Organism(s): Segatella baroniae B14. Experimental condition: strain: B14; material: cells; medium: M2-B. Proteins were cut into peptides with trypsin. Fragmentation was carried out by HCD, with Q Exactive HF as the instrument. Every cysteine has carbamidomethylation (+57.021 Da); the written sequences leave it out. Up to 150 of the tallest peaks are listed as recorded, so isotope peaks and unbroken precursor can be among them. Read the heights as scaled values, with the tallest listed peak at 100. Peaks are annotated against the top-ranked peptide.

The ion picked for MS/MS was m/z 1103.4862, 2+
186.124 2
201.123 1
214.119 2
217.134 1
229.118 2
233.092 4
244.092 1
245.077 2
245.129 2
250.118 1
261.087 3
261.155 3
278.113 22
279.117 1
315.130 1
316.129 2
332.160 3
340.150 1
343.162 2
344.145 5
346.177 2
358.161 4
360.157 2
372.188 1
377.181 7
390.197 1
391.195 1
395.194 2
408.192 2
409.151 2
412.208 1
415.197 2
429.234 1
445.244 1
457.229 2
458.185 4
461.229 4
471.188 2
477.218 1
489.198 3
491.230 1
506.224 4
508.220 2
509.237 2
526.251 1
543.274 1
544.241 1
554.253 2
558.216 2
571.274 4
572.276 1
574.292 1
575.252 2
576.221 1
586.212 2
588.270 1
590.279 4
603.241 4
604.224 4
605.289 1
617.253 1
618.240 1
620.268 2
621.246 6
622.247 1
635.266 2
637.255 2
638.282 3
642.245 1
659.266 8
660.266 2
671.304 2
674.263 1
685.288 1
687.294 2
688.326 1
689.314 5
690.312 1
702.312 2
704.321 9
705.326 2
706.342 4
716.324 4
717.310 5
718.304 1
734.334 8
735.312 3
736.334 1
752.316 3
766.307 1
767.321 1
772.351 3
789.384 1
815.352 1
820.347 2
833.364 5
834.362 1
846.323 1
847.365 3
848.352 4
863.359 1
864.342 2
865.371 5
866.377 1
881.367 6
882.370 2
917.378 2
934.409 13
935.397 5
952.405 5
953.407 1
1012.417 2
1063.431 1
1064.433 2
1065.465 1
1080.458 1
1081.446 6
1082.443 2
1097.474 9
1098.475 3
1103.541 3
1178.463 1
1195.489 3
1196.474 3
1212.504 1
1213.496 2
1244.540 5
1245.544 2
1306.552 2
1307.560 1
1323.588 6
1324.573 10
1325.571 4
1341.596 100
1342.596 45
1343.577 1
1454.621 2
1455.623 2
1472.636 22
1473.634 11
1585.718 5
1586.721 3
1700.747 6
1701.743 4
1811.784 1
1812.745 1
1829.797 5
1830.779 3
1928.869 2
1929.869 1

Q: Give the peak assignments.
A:
mz,ion
186.12,internal-NV-CO
201.12,internal-VE-CO
214.12,internal-NV
217.13,internal-PF-CO
229.12,internal-VE
244.09,internal-EN
245.08,internal-ED
245.13,internal-PF
250.12,a2
261.09,b2-NH3
261.16,y2
278.11,b2
279.12,b2 isotope
315.13,internal-NEA
340.15,internal-EDL-H2O
343.16,internal-NVE
344.15,internal-VED
358.16,internal-EDL
360.16,b3-NH3
372.19,y3-H2O
377.18,b3
390.20,y3
408.19,internal-PFY
457.23,internal-VEDL
458.19,internal-NVED
489.20,b4-NH3
506.22,b4
509.24,internal-PFYT
590.28,y5
603.24,b5-H2O
604.22,b5-NH3
621.25,b5
622.25,b5 isotope
638.28,internal-PFYTE
671.30,y11++
687.29,y6-NH3
704.32,y6
705.33,y6 isotope
706.34,a6
716.32,b6-H2O
717.31,b6-NH3
734.33,b6
815.35,y7-H2O
833.36,y7
834.36,y7 isotope
847.37,b7-H2O
848.35,b7-NH3
865.37,b7
866.38,b7 isotope
917.38,y8-NH3
934.41,y8
1097.47,y9
1098.48,y9 isotope
1244.54,y10
1245.54,y10 isotope
1323.59,y11-H2O
1324.57,y11-NH3
1325.57,y11-NH3 isotope
1341.60,y11
1342.60,y11 isotope
1454.62,y12-H2O
1455.62,y12-H2O isotope
1472.64,y12
1473.63,y12 isotope
1585.72,y13
1586.72,y13 isotope
1700.75,y14
1701.74,y14 isotope
1811.78,y15-H2O
1812.75,y15-NH3
1829.80,y15
1928.87,y16
1929.87,y16 isotope

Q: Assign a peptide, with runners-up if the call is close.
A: YNVEDLMPFYTENEAENK
Est. probability: 99%
Next best: nothing close

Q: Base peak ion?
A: Peak at m/z 1341.596, assigned y11: the last 11 residues (PFYTENEAENK), charge 1+.

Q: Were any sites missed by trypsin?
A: None.

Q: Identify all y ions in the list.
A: y2, y3, y5, y6, y7, y8, y9, y10, y11, y12, y13, y14, y15 and y16.

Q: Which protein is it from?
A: Putative lipoprotein (PBR_1095, D8E006), residues 159 to 176.